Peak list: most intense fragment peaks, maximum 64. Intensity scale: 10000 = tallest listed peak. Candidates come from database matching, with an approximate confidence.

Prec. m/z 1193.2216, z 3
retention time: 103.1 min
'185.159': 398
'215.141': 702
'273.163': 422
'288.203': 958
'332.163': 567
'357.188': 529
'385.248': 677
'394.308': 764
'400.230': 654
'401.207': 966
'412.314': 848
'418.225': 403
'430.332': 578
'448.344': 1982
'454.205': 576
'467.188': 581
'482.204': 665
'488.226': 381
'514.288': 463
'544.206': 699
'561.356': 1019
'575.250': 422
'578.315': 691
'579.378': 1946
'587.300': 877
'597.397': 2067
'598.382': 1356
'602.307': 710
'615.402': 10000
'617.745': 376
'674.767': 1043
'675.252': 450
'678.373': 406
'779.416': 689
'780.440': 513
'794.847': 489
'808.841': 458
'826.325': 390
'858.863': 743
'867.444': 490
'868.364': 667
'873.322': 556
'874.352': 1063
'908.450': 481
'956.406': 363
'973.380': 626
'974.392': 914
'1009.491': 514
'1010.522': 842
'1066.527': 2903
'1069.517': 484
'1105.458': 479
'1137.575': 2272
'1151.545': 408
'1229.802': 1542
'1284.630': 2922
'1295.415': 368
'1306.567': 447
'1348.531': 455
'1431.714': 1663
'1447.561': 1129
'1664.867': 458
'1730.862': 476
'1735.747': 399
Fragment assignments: {"y2": 288.20, "a4": 454.21, "b4": 482.20, "b10²⁺": 617.75, "b11²⁺": 674.77, "y6": 678.37, "y7": 779.42, "b14-NH3²⁺": 808.84, "b15-H2O²⁺": 858.86, "b8-H2O": 956.41, "b8": 974.39, "y10": 1066.53, "b9": 1105.46, "y11": 1137.58, "y12": 1284.63, "b11": 1348.53, "y13": 1431.71, "y16": 1730.86}
Rank 1: HSQEPMYTMENVSVTLADLFFAGTETTSTTLR
Reliability: 90%
Formula: C155H241N39O54S2; Monoisotopic mass: 3576.6753 Da; Mass error: -9.0 ppm; Matched intensity: 30%; Bonds covered: 13 of 31; Taxon: Rattus norvegicus; Measured neutral mass: 3576.643 Da

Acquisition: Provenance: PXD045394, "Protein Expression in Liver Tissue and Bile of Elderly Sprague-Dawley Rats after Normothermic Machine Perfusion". The material is from Rattus norvegicus. The sample: strain: Sprague-Dawley; material: liver tissue. Digestion protease: trypsin. Analysis was carried out on impact II.